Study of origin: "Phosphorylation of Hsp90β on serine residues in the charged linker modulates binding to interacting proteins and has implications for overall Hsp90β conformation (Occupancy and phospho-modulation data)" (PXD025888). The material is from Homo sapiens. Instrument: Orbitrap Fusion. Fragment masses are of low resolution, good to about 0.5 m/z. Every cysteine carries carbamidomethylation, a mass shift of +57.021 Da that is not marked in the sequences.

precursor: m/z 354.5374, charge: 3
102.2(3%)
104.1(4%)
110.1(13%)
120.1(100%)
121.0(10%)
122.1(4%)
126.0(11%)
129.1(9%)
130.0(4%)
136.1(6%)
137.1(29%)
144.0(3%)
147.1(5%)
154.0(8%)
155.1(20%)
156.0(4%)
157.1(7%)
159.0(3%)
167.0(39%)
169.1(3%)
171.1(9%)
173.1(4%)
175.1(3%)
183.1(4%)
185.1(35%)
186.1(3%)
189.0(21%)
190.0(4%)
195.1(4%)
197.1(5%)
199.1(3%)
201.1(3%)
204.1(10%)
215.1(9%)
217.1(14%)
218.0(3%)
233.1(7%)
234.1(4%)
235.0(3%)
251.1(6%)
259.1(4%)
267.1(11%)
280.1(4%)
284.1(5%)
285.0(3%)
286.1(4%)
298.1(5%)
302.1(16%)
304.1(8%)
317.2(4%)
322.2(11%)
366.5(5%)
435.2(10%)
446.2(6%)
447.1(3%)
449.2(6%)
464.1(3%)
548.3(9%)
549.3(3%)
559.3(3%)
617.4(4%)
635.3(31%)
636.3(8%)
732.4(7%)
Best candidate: SELPSLIHR[Label:13C(6)15N(4)]
Certainty: 99%
Calculated monoisotopic mass: 1060.5905 Da
Precursor mass error: -0.1 ppm
Share of listed intensity explained: 37%
Source protein: DNA repair endonuclease XPF (ERCC4, Q92889)
Observed mass: 1060.590 Da
Order taken from the database: S1-E2
Ions assigned:
102.2(3%) "?"
104.1(4%) "?"
110.1(13%) "H immonium"
120.1(100%) "?"
121.0(10%) "?"
122.1(4%) "?"
126.0(11%) "?"
129.1(9%) "?"
130.0(4%) "?"
136.1(6%) "?"
137.1(29%) "?"
144.0(3%) "?"
147.1(5%) "?"
154.0(8%) "?"
155.1(20%) "?"
156.0(4%) "?"
157.1(7%) "?"
159.0(3%) "?"
167.0(39%) "y1-H2O"
169.1(3%) "?"
171.1(9%) "?"
173.1(4%) "?"
175.1(3%) "?"
183.1(4%) "?"
185.1(35%) "y1"
186.1(3%) "?"
189.0(21%) "a2"
190.0(4%) "?"
195.1(4%) "?"
197.1(5%) "?"
199.1(3%) "?"
201.1(3%) "?"
204.1(10%) "?"
215.1(9%) "?"
217.1(14%) "b2"
218.0(3%) "?"
233.1(7%) "?"
234.1(4%) "?"
235.0(3%) "?"
251.1(6%) "?"
259.1(4%) "?"
267.1(11%) "?"
280.1(4%) "?"
284.1(5%) "?"
285.0(3%) "?"
286.1(4%) "?"
298.1(5%) "?"
302.1(16%) "a3"
304.1(8%) "y2-H2O"
317.2(4%) "?"
322.2(11%) "y2"
366.5(5%) "?"
435.2(10%) "y3"
446.2(6%) "?"
447.1(3%) "?"
449.2(6%) "?"
464.1(3%) "?"
548.3(9%) "y4"
549.3(3%) "y4 iso1"
559.3(3%) "?"
617.4(4%) "?"
635.3(31%) "y5"
636.3(8%) "y5 iso1"
732.4(7%) "y6"